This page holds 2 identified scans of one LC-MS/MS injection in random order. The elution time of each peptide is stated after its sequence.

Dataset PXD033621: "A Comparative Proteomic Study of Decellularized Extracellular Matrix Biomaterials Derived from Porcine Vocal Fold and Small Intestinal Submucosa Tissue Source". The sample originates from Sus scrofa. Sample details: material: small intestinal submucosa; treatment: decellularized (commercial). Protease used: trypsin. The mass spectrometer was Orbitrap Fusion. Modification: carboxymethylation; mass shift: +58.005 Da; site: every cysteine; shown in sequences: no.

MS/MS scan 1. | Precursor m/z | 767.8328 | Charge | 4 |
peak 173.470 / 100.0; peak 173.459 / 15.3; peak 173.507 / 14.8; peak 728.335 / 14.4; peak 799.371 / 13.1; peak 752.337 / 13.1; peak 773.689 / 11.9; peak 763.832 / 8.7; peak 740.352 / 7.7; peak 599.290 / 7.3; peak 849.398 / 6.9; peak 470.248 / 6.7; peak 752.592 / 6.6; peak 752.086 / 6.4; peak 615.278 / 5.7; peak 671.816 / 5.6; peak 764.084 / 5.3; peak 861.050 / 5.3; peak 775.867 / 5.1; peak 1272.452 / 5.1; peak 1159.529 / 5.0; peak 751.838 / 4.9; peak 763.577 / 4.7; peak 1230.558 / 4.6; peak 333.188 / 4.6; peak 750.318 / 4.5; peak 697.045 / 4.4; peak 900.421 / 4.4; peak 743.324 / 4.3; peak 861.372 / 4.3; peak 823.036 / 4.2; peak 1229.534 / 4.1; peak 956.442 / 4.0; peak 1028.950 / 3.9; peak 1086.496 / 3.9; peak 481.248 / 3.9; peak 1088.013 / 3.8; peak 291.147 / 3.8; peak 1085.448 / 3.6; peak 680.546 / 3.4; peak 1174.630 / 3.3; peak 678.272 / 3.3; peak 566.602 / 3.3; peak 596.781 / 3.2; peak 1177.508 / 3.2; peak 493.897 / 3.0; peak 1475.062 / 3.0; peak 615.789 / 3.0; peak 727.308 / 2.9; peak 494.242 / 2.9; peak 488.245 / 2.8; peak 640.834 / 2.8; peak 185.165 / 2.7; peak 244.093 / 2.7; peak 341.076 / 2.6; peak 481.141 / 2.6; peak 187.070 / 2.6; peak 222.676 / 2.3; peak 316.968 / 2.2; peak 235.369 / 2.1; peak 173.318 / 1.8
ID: VGEGM[Oxidation]NM[Oxidation]GSDFDVFAHITNNTAEEHTGR - confident
Annotation: 244.093 internal-GEG, 291.147 y5-H2O(2+), 333.188 y3, 470.248 y4, 493.897 y13(3+), 566.602 y15(3+), 599.290 y5, 615.278 y11(2+), 671.816 y12(2+), 728.335 y6, 740.352 y13(2+), 751.838 prec-CH4SO(4+), 752.086 prec-CH4SO(4+) iso1, 752.337 prec-CH4SO(4+) iso2, 752.592 prec-CH4SO(4+) iso3, 763.577 prec-NH3(4+), 763.832 prec-NH3(4+) iso1, 764.084 prec-NH3(4+) iso2, 775.867 y14(2+), 799.371 y7, 849.398 y15(2+), 900.421 y8, 956.442 y17(2+), 1159.529 y21(2+), 1229.534 y11, 1272.452 b12
Retention time: 70.2 min

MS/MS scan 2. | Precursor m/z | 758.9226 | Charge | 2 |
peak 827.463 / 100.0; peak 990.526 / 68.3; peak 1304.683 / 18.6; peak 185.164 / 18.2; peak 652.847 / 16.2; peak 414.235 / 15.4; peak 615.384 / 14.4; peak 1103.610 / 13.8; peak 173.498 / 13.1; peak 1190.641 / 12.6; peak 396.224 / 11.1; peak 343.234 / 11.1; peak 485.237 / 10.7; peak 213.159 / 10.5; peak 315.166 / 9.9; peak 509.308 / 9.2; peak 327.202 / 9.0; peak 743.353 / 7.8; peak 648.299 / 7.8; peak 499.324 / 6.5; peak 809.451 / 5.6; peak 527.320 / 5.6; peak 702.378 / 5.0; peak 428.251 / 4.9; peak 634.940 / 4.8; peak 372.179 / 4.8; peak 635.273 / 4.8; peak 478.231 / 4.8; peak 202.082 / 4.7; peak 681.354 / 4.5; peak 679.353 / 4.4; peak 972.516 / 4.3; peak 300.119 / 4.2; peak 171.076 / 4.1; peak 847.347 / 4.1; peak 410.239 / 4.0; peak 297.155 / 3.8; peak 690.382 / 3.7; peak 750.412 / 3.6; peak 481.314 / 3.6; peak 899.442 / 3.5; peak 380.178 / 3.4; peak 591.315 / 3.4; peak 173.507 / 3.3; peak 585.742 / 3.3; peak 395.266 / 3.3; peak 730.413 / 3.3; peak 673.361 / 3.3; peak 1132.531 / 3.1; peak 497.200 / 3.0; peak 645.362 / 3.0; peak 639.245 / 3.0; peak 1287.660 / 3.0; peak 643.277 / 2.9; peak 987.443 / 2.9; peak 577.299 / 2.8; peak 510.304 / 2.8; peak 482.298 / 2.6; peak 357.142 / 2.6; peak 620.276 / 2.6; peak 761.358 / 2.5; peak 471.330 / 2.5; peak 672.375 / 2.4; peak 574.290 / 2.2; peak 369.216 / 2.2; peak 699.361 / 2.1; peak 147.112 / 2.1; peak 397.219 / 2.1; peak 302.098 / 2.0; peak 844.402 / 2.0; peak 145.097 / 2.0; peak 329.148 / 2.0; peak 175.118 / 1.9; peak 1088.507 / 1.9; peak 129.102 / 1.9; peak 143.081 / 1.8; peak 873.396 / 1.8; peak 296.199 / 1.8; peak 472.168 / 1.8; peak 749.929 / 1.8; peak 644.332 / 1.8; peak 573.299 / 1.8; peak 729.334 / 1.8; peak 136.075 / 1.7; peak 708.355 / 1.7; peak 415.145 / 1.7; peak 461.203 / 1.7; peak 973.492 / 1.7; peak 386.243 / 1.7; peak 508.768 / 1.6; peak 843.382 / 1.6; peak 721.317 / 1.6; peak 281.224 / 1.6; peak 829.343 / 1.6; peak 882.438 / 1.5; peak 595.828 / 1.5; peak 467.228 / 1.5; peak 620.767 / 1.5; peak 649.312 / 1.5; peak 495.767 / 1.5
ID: LVNSLYPDGSKPVK - confident
Annotation: 129.102 y1-H2O, 136.075 Y immonium, 147.112 y1, 185.164 a2, 202.082 internal-NS, 213.159 b2, 297.155 internal-NSL-H2O, 315.166 internal-NSL, 327.202 b3, 343.234 y3, 357.142 internal-PDGS, 386.243 a4, 396.224 b4-H2O, 414.235 b4, 471.330 y4, 478.231 internal-NSLY, 485.237 internal-PDGSK, 495.767 y9(2+), 499.324 a5, 509.308 b5-H2O, 527.320 b5, 595.828 y11(2+), 615.384 y6, 644.332 y12-NH3(2+), 652.847 y12(2+), 672.375 b6-H2O, 673.361 b6-NH3, 690.382 b6, 702.378 y13(2+), 730.413 y7, 750.412 prec-NH3(2+), 809.451 y8-H2O, 827.463 y8, 972.516 y9-H2O, 973.492 y9-NH3, 990.526 y9, 1103.610 y10, 1190.641 y11, 1287.660 y12-NH3, 1304.683 y12
Retention time: 33.7 min